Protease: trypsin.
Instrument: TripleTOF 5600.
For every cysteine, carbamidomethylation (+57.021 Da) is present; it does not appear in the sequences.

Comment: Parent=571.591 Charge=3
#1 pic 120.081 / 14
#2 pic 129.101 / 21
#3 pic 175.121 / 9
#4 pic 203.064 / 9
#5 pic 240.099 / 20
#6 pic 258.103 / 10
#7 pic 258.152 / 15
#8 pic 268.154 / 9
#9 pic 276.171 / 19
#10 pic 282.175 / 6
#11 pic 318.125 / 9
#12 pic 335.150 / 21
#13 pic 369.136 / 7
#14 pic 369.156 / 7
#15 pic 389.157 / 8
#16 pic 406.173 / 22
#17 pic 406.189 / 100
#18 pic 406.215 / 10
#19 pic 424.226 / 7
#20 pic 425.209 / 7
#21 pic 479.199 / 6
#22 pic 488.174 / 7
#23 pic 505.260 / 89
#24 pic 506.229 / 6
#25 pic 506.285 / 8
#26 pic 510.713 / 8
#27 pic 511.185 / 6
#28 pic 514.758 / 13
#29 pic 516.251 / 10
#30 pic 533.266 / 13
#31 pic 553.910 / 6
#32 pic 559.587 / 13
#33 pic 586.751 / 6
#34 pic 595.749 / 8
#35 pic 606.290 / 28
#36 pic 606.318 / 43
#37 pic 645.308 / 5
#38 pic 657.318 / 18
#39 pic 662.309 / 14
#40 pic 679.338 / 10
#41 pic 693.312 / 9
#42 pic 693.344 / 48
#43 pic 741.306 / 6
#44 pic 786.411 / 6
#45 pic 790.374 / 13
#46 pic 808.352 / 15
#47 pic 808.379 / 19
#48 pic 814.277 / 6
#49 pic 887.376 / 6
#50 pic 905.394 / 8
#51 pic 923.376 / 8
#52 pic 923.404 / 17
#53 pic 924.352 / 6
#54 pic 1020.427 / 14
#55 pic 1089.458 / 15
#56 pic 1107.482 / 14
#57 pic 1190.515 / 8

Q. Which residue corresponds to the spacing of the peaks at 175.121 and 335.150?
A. With a residue mass of 160.031, cysteine (C) with carbamidomethylation matches the gap of 160.029.

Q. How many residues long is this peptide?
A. 14 residues in total.

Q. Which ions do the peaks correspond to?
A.
y3 406.189
y4 505.260
y6 693.344
y2 335.150
b2 276.171
y7 808.352
b9-H2O 1089.458
b5 662.309
b8 1020.427
F immonium 120.081
b4 533.266
b6 790.374
b4-NH3 516.251
y1 175.121
y2-NH3 318.125
b10-H2O 1190.515
b7 905.394
y3-NH3 389.157
y8 923.376
b8(2+) 510.713
b10-H2O(2+) 595.749
b7-H2O 887.376

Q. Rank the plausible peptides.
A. FKEQEQDDSTVACR
How sure: near certain
Other possibilities: none

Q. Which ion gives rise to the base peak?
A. The m/z 406.189 peak is y3, meaning the last 3 residues (ACR), charge 1+.

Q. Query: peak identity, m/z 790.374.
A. Ion: b6. m/z: 790.374. Corresponds to the first 6 residues (FKEQEQ), charge 1+.

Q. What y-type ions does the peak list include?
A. y1, y2, y3, y4, y6, y7 and y8.

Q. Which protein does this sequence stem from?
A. Lysine-specific demethylase 3B (KDM3B, Q7LBC6), residues 925 to 938.